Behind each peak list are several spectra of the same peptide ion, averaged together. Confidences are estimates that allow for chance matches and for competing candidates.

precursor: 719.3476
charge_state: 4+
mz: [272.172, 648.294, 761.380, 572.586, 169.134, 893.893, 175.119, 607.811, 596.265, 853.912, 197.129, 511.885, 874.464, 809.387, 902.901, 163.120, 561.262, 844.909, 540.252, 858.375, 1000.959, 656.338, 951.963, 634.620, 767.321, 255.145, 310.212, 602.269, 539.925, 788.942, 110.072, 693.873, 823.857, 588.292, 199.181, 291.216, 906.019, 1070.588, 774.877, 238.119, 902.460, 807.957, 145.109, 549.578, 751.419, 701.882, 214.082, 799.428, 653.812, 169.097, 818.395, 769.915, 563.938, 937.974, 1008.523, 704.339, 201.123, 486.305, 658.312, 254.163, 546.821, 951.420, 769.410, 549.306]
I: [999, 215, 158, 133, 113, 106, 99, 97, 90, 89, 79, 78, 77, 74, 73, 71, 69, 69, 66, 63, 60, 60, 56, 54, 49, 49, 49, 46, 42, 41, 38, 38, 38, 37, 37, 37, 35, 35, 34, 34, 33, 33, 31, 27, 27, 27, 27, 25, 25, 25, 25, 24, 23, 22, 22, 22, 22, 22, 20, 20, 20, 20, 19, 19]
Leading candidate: (itraq4)-SS(ph)QAASHRHSMEISAPVLISSSDPR
Est. probability: 0.25
Alternatives: (itraq4)-S(ph)SQAASHRHSMEISAPVLISSSDPR [0.25]; (itraq4)-SSQAAS(ph)HRHSMEISAPVLISSSDPR [0.25]; (itraq4)-SSQAASHRHS(ph)MEISAPVLISSSDPR [0.20]
Same sequence; the site is what is uncertain.
Protein match: E3 ubiquitin-protein ligase SH3RF3 (Sh3rf3, Q8C120); Protein's organism: Mus musculus
Peak assignments (top candidate):
ion	m/z
y1	175.119
y2	272.172
y5	561.262
y6	648.294
y7	761.380
y8	874.464
y10	1070.588
b12^2	767.321
b12^3	511.885
b13^2	823.857
b13^3	549.578
b15^2	902.901
b15^3	602.269
b16^2	951.420
b16^3	634.620
b17^2	1000.959
y2-H2O	254.163
y2-NH3	255.145
b10-H3PO4^2	588.292
b11-H3PO4^2	653.812
b13-H3PO4^2	774.877
b14-H3PO4^2	818.395
b14-H2O^2	858.375
b15-H3PO4^2	853.912
b15-H2O^2	893.893
b18-H3PO4^2	1008.523
int AP	169.097
int PV-CO	169.134
int PV	197.129
int IS	201.123
int PVL	310.212
H immonium	110.072
tag ion	145.109

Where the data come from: This one is from Mus musculus. Fragmentation type: HCD.